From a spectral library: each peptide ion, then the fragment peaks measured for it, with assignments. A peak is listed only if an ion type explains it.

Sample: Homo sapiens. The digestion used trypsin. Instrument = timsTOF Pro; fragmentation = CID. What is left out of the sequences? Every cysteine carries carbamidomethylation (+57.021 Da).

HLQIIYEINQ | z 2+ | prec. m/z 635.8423
[1125.607,22] [b9 iso1] [1124.611,20] [b9] [1010.556,32] [b8] [897.486,75] [b7] [880.451,15] [b7-NH3]
[768.440,55] [b6] [605.372,100] [b5] [492.285,18] [b4] [361.194,24] [b3-H2O] [293.113,9] [internal-YE]
P(correct): 0.99